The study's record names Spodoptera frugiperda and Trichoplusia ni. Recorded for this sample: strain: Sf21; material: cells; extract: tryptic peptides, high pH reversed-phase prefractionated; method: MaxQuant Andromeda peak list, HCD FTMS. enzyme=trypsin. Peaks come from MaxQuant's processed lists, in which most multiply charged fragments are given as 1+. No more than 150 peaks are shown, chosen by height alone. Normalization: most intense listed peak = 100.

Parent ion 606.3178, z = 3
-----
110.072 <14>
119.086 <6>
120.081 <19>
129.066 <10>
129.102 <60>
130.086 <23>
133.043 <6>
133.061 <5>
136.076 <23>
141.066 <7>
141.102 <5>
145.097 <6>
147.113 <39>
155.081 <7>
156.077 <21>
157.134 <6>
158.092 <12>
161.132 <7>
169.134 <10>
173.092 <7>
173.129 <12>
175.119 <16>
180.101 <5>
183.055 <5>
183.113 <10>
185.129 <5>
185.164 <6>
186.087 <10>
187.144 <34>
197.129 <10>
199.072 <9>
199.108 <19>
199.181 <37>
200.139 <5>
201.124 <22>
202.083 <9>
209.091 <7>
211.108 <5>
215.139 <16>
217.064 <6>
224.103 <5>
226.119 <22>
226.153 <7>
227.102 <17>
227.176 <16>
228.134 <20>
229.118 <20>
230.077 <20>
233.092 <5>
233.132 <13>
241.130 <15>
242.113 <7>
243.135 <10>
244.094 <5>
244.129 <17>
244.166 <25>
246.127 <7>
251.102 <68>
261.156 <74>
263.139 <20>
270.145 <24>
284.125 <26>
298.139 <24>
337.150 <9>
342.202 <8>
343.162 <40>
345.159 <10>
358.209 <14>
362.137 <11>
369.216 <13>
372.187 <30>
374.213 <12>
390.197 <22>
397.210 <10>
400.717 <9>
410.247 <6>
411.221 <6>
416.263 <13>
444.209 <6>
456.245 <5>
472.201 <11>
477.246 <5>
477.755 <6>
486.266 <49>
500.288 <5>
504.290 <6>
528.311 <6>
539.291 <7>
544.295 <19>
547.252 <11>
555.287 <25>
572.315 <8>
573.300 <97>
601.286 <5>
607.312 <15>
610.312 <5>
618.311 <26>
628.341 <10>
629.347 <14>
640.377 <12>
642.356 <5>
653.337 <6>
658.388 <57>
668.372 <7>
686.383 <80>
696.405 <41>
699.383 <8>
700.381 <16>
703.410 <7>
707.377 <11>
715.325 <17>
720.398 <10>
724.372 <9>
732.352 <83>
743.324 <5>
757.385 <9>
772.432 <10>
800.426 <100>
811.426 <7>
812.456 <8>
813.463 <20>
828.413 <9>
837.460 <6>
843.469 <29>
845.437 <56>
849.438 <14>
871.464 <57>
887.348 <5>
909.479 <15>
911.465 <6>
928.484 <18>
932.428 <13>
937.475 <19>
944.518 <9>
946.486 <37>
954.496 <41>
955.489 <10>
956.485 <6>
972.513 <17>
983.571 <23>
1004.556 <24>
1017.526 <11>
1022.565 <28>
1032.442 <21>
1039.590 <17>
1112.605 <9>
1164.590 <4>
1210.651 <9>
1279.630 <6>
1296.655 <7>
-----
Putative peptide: TRIDSLNATLNDLENK (almost certain)
Formula: C75H129N23O29
Precursor mass error: -0.6 ppm
Share of listed intensity explained: 55%
Bond coverage: 11 of 15
Order taken from the database: T1-D4, D12-L13
Annotation:
147.113,y1
261.156,y2
390.197,y3
618.311,y5
732.352,y6
845.437,y7
946.486,y8
1017.526,y9
486.266,b4
573.300,b5
686.383,b6
800.426,b7
400.717,b7²⁺
871.464,b8
972.513,b9
129.102,y1-H2O
130.086,y1-NH3
244.129,y2-NH3
372.187,y3-H2O
601.286,y5-NH3
715.325,y6-NH3
828.413,y7-NH3
849.438,y15-H2O²⁺
241.130,b2-NH3
555.287,b5-H2O
668.372,b6-H2O
954.496,b9-H2O
477.755,b9-H2O²⁺
1296.655,b12-H2O
658.388,a6
772.432,a7
843.469,a8
944.518,a9
145.097,AT-CO internal
155.081,AT-H2O internal
158.092,NA-CO internal
173.092,AT internal
173.129,SL-CO internal
183.113,SL-H2O internal
186.087,NA internal
187.144,TL-CO internal
197.129,TL-H2O internal
200.139,LN-CO internal
201.124,SL internal
202.083,ND-CO internal
215.139,TL internal
228.134,LN internal
229.118,ID internal
230.077,ND internal
243.135,LE internal
244.094,EN internal
343.162,LND internal
444.209,TLND internal
456.245,LNDL internal
472.201,NDLE internal